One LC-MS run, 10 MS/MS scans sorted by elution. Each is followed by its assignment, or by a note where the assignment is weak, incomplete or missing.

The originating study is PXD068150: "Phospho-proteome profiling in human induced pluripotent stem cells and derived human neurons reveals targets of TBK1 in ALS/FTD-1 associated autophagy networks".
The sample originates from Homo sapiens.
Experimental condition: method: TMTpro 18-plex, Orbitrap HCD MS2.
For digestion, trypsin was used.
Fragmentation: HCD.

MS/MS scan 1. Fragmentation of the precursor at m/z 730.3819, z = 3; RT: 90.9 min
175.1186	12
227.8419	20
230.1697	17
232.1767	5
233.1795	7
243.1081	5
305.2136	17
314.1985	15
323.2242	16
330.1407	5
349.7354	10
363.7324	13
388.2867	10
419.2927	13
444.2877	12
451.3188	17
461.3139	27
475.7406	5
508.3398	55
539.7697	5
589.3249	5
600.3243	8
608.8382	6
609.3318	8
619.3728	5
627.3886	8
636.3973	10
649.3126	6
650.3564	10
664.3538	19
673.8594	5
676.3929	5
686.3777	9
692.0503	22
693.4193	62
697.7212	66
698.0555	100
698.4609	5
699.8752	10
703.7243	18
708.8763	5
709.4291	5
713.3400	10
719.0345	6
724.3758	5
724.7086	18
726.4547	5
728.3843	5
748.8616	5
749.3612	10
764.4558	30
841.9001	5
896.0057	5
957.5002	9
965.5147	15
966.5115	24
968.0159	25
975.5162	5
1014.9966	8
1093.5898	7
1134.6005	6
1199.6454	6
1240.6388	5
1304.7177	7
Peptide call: (+304.21)-RPS(+79.97)VGSQSNQAGQGK(+304.21)
Match confidence: 99%
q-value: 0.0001
Peak assignments:
m/z 451.3188: y1
m/z 508.3398: y2
m/z 636.3973: y3
m/z 693.4193: y4
m/z 764.4558: y5
m/z 1093.5898: y8
m/z 461.3139: b1
m/z 649.3126: b9++
m/z 713.3400: b10++
m/z 748.8616: b11++
m/z 619.3728: y3-NH3
m/z 676.3929: y4-NH3
m/z 627.3886: b3-H3PO4
m/z 314.1985: b3-H3PO4++
m/z 726.4547: b4-H3PO4
m/z 363.7324: b4-H3PO4++
m/z 475.7406: b6-H2O++
m/z 539.7697: b7-H2O++
m/z 1199.6454: b9-H3PO4
m/z 600.3243: b9-H3PO4++
m/z 664.3538: b10-H3PO4++
m/z 699.8752: b11-H3PO4++
m/z 728.3843: b12-H3PO4++
m/z 697.7212: precursor-H3PO4+++
m/z 724.3758: precursor-H2O+++
m/z 724.7086: precursor-NH3+++
m/z 243.1081: internal-NQ
m/z 330.1407: internal-QSN
m/z 305.2136: intact tag
m/z 698.0555: precursor-H3PO4+++ isotope

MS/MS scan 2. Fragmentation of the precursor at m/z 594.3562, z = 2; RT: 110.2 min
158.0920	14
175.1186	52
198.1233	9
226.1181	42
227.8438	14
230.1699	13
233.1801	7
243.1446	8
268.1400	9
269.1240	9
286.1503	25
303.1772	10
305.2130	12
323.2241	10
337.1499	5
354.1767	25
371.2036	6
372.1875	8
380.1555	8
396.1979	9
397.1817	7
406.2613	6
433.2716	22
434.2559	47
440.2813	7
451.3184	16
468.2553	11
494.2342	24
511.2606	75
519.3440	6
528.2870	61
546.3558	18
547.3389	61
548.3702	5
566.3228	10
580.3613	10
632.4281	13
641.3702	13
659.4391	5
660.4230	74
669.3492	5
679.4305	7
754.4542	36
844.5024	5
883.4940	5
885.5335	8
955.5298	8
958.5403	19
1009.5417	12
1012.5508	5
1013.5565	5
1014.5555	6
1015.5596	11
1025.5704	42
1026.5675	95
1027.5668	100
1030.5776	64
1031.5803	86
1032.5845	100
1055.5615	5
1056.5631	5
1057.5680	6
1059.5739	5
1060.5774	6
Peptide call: (+304.21)-ELIPQQR
Match confidence: 99%
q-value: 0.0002
Peak assignments:
m/z 175.1186: y1
m/z 303.1772: y2
m/z 528.2870: y4
m/z 641.3702: y5
m/z 754.4542: y6
m/z 434.2559: b1
m/z 547.3389: b2
m/z 660.4230: b3
m/z 885.5335: b5
m/z 158.0920: y1-NH3
m/z 286.1503: y2-NH3
m/z 511.2606: y4-NH3
m/z 406.2613: a1
m/z 519.3440: a2
m/z 632.4281: a3
m/z 354.1767: internal-PQQ
m/z 305.2130: intact tag

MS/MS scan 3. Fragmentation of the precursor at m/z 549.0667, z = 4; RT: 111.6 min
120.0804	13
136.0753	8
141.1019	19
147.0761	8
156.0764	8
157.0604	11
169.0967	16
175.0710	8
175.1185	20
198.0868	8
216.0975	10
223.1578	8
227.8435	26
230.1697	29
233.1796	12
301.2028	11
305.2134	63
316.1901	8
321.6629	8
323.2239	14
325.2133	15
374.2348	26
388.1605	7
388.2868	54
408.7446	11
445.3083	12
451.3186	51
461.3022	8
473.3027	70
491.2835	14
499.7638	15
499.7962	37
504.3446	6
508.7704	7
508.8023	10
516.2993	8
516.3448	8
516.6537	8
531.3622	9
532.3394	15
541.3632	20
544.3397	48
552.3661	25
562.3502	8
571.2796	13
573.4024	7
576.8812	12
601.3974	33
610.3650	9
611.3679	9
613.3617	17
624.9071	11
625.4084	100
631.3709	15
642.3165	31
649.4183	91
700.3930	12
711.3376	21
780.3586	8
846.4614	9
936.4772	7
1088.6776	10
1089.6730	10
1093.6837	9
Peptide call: (+304.21)-S(+79.97)VASSQPAK(+304.21)PTK(+304.21)
Match confidence: 99%
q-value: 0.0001
Peak assignments:
m/z 451.3186: y1
m/z 552.3661: y2
m/z 649.4183: y3
m/z 325.2133: y3++
m/z 541.3632: y4++
m/z 576.8812: y5++
m/z 625.4084: y6++
m/z 571.2796: b2
m/z 642.3165: b3
m/z 473.3027: b2-H3PO4
m/z 544.3397: b3-H3PO4
m/z 631.3709: b4-H3PO4
m/z 711.3376: b4-H2O
m/z 846.4614: b6-H3PO4
m/z 141.1019: internal-PA-CO
m/z 147.0761: internal-SS-CO
m/z 157.0604: internal-SS-H2O
m/z 169.0967: internal-PA
m/z 175.0710: internal-SS
m/z 198.0868: internal-SQ-H2O
m/z 216.0975: internal-SQ
m/z 504.3446: internal-AK(+304.21)
m/z 601.3974: internal-PAK(+304.21)
m/z 305.2134: intact tag

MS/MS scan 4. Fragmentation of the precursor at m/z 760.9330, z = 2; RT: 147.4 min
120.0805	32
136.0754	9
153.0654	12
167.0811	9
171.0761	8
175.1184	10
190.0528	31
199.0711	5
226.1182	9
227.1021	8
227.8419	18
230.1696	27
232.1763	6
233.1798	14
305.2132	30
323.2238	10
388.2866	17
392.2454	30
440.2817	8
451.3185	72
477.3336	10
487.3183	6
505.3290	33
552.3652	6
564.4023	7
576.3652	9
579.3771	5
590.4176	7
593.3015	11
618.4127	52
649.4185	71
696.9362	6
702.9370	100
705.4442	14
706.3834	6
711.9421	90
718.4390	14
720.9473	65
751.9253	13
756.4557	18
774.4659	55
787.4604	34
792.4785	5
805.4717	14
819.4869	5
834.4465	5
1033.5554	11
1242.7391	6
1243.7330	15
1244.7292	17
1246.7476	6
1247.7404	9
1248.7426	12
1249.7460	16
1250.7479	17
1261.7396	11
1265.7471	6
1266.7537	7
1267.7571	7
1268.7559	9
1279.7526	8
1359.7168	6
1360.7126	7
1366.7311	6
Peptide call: (+304.21)-SLLSS(+79.97)PTK(+304.21)
Match confidence: 99%
Peak assignments:
m/z 451.3185: y1
m/z 552.3652: y2
m/z 649.4185: y3
m/z 392.2454: b1
m/z 505.3290: b2
m/z 618.4127: b3
m/z 705.4442: b4
m/z 718.4390: y4-H3PO4
m/z 805.4717: y5-H3PO4
m/z 487.3183: b2-H2O
m/z 774.4659: b5-H3PO4
m/z 477.3336: a2
m/z 590.4176: a3
m/z 711.9421: precursor-H3PO4++
m/z 751.9253: precursor-H2O++
m/z 305.2132: intact tag

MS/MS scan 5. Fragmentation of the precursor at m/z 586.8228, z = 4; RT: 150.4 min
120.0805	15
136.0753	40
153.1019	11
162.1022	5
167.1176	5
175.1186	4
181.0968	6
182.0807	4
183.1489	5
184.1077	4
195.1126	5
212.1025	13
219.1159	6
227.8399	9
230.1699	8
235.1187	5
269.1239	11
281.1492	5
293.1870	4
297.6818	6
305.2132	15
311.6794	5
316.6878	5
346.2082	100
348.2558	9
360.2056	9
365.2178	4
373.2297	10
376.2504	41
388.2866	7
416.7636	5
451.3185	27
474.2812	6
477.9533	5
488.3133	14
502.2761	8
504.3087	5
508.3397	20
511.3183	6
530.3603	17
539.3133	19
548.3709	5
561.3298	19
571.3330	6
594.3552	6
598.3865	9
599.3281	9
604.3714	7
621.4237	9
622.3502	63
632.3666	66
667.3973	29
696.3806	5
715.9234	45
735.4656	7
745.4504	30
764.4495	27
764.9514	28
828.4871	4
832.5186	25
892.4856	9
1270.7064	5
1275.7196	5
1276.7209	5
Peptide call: (+304.21)-AYT(+79.97)PPPPLGPHPNLGK(+304.21)
Match confidence: 99%
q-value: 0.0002
Peak assignments:
m/z 451.3185: y1
m/z 508.3397: y2
m/z 621.4237: y3
m/z 735.4656: y4
m/z 832.5186: y5
m/z 416.7636: y5++
m/z 667.3973: y10++
m/z 715.9234: y11++
m/z 764.4495: y12++
m/z 376.2504: b1
m/z 539.3133: b2
m/z 622.3502: b3-H3PO4
m/z 348.2558: a1
m/z 511.3183: a2
m/z 365.2178: internal-PPLG
m/z 502.2761: internal-PLGPH
m/z 599.3281: internal-PPLGPH
m/z 136.0753: immonium Y
m/z 305.2132: intact tag
m/z 764.9514: y12++ isotope

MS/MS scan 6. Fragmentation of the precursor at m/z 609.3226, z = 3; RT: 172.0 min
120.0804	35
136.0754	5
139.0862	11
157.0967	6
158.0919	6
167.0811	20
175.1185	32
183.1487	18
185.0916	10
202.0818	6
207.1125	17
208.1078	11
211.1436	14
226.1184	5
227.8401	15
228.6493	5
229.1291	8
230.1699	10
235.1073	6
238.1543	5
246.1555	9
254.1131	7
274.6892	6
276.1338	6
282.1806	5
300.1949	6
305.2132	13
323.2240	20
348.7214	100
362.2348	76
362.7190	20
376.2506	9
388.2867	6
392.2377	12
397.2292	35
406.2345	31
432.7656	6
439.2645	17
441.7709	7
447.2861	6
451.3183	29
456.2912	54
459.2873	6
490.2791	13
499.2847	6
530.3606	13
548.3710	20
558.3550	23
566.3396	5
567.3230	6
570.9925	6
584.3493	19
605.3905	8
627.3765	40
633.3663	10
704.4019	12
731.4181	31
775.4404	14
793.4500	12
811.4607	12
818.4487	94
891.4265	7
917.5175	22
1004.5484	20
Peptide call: (+304.21)-GPVS(+79.97)PSVSFQPLAR
Match confidence: 99%
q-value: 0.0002
Peak assignments:
m/z 175.1185: y1
m/z 246.1555: y2
m/z 456.2912: y4
m/z 228.6493: y4++
m/z 584.3493: y5
m/z 731.4181: y6
m/z 818.4487: y7
m/z 917.5175: y8
m/z 1004.5484: y9
m/z 362.2348: b1
m/z 459.2873: b2
m/z 558.3550: b3
m/z 158.0919: y1-NH3
m/z 229.1291: y2-NH3
m/z 439.2645: y4-NH3
m/z 567.3230: y5-NH3
m/z 627.3765: b4-H3PO4
m/z 811.4607: b6-H3PO4
m/z 891.4265: b6-H2O
m/z 530.3606: a3
m/z 157.0967: internal-PS-CO
m/z 167.0811: internal-PS-H2O
m/z 183.1487: internal-PL-CO
m/z 185.0916: internal-PS
m/z 207.1125: internal-SF-CO
m/z 211.1436: internal-PL
m/z 226.1184: internal-QP
m/z 235.1073: internal-SF
m/z 276.1338: internal-FQ
m/z 282.1806: internal-PLA
m/z 120.0804: immonium F
m/z 305.2132: intact tag

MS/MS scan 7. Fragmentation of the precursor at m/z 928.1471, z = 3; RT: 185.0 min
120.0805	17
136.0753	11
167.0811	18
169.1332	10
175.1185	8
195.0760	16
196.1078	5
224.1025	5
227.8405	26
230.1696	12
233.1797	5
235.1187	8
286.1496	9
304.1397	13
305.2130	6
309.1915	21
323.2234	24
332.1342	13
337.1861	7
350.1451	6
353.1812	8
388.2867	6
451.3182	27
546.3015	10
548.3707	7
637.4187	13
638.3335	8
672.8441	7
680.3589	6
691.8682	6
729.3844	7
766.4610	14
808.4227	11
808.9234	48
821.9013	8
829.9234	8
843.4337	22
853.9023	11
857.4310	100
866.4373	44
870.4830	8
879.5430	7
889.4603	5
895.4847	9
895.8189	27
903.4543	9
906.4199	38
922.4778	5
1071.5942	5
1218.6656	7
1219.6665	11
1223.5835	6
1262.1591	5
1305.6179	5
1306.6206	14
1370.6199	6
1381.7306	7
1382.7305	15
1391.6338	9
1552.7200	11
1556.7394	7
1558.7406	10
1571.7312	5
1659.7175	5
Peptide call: (+304.21)-GRPGSGTSGVDS(+79.97)LSNFIESVK(+304.21)
Match confidence: 80%
Peak assignments:
m/z 451.3182: y1
m/z 637.4187: y3
m/z 766.4610: y4
m/z 879.5430: y5
m/z 638.3335: b11++
m/z 672.8441: b12-H3PO4++
m/z 729.3844: b13-H3PO4++
m/z 829.9234: b15-H3PO4++
m/z 903.4543: b16-H3PO4++
m/z 895.4847: precursor-H3PO4+++
m/z 922.4778: precursor-NH3+++
m/z 120.0805: immonium F
m/z 305.2130: intact tag
m/z 895.8189: precursor-H3PO4+++ isotope

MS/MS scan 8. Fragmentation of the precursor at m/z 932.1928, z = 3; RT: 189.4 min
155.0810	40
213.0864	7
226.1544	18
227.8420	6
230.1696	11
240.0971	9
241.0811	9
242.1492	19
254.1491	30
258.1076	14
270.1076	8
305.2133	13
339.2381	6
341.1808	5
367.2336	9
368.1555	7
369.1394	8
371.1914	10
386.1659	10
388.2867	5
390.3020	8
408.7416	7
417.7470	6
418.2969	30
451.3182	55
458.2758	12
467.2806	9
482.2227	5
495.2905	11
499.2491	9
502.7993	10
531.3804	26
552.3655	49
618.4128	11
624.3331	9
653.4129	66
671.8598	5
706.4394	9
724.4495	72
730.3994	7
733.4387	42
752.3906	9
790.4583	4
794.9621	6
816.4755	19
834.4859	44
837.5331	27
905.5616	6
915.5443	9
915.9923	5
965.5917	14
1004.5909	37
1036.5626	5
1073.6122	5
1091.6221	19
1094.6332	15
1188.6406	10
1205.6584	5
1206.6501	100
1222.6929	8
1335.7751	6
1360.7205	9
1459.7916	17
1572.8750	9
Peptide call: (+304.21)-LLSDTVASDPGVLQEQLATTK(+304.21)
Match confidence: 99%
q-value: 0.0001
Peak assignments:
m/z 451.3182: y1
m/z 552.3655: y2
m/z 653.4129: y3
m/z 724.4495: y4
m/z 837.5331: y5
m/z 965.5917: y6
m/z 1094.6332: y7
m/z 1222.6929: y8
m/z 1335.7751: y9
m/z 794.9621: y12++
m/z 418.2969: b1
m/z 531.3804: b2
m/z 618.4128: b3
m/z 733.4387: b4
m/z 834.4859: b5
m/z 1004.5909: b7
m/z 1091.6221: b8
m/z 1206.6501: b9
m/z 1360.7205: b11
m/z 1459.7916: b12
m/z 1572.8750: b13
m/z 706.4394: y4-H2O
m/z 1205.6584: y8-NH3
m/z 816.4755: b5-H2O
m/z 915.5443: b6-H2O
m/z 1073.6122: b8-H2O
m/z 1188.6406: b9-H2O
m/z 390.3020: a1
m/z 155.0810: internal-PG
m/z 213.0864: internal-DP
m/z 240.0971: internal-QE-H2O
m/z 242.1492: internal-LQ
m/z 254.1491: internal-PGV
m/z 258.1076: internal-QE
m/z 270.1076: internal-DPG
m/z 367.2336: internal-PGVL
m/z 368.1555: internal-QEQ-H2O
m/z 371.1914: internal-LQE
m/z 386.1659: internal-QEQ
m/z 495.2905: internal-PGVLQ
m/z 499.2491: internal-LQEQ
m/z 624.3331: internal-PGVLQE
m/z 305.2133: intact tag

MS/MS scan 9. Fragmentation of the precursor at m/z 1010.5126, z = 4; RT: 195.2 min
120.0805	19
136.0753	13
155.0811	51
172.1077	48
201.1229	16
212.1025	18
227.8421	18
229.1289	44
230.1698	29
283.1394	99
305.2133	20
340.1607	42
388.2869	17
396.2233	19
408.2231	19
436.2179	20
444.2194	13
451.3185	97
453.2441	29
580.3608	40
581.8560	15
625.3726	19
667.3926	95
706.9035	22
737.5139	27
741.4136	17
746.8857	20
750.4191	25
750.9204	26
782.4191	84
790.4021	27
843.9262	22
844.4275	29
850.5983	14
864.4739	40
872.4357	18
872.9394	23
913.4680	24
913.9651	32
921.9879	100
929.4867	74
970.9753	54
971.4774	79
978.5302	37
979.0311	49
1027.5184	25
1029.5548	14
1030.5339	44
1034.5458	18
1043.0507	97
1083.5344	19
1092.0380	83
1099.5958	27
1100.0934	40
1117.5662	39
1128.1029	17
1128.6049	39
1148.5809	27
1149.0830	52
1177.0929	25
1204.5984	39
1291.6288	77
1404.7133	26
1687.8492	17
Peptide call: (+304.21)-K(+304.21)IS(+79.97)ENSYSLDDLEIGPGQLSSSTFDSEK(+304.21)
Match confidence: 90%
Close rivals: (+304.21)-K(+304.21)ISENS(+79.97)YSLDDLEIGPGQLSSSTFDSEK(+304.21) (prob. 10%)
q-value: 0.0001
Peak assignments (first sequence):
m/z 451.3185: y1
m/z 580.3608: y2
m/z 667.3926: y3
m/z 782.4191: y4
m/z 929.4867: y5
m/z 1030.5339: y6
m/z 1117.5662: y7
m/z 1204.5984: y8
m/z 1291.6288: y9
m/z 1404.7133: y10
m/z 843.9262: y13++
m/z 872.4357: y14++
m/z 737.5139: b1
m/z 850.5983: b2
m/z 913.4680: b10++
m/z 970.9753: b11++
m/z 1027.5184: b12++
m/z 1092.0380: b13++
m/z 1148.5809: b14++
m/z 1177.0929: b15++
m/z 581.8560: b5-H3PO4++
m/z 625.3726: b6-H3PO4++
m/z 706.9035: b7-H3PO4++
m/z 746.8857: b7-H2O++
m/z 750.4191: b8-H3PO4++
m/z 790.4021: b8-H2O++
m/z 864.4739: b10-H3PO4++
m/z 921.9879: b11-H3PO4++
m/z 978.5302: b12-H3PO4++
m/z 1043.0507: b13-H3PO4++
m/z 1083.5344: b13-NH3++
m/z 1099.5958: b14-H3PO4++
m/z 1128.1029: b15-H3PO4++
m/z 155.0811: internal-GP
m/z 201.1229: internal-SL
m/z 212.1025: internal-GPG
m/z 283.1394: internal-PGQ
m/z 340.1607: internal-GPGQ
m/z 396.2233: internal-PGQL
m/z 120.0805: immonium F
m/z 136.0753: immonium Y
m/z 305.2133: intact tag
m/z 750.9204: b8-H3PO4++ isotope
m/z 844.4275: y13++ isotope
m/z 872.9394: y14++ isotope
m/z 913.9651: b10++ isotope
m/z 971.4774: b11++ isotope
m/z 979.0311: b12-H3PO4++ isotope
m/z 1100.0934: b14-H3PO4++ isotope
m/z 1128.6049: b15-H3PO4++ isotope
m/z 1149.0830: b14++ isotope

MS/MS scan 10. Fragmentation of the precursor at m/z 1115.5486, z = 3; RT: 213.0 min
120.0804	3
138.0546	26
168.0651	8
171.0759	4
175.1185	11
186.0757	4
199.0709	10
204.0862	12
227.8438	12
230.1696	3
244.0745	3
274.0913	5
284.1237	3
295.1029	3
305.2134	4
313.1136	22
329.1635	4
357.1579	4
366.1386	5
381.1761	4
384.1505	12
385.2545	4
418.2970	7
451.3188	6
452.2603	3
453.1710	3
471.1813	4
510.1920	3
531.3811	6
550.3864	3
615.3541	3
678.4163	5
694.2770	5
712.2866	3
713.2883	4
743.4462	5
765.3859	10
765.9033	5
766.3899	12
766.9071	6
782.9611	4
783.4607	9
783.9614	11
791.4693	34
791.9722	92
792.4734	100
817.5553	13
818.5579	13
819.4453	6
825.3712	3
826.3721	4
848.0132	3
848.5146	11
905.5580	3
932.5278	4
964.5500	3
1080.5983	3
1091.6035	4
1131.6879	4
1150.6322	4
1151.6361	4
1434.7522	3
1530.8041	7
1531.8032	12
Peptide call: (+304.21)-IIM(+15.99)IGDGATDM(+15.99)EAC(+57.02)PPADAFIGFGGNVIR
Match confidence: 90%
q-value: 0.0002
Peak assignments:
m/z 175.1185: y1
m/z 615.3541: y6
m/z 819.4453: y8
m/z 932.5278: y9
m/z 1150.6322: y11
m/z 1530.8041: y15
m/z 765.9033: y15++
m/z 418.2970: b1
m/z 531.3811: b2
m/z 678.4163: b3
m/z 848.5146: b5
m/z 1091.6035: b8
m/z 120.0804: immonium F
m/z 305.2134: intact tag
m/z 1151.6361: y11 isotope
m/z 1531.8032: y15 isotope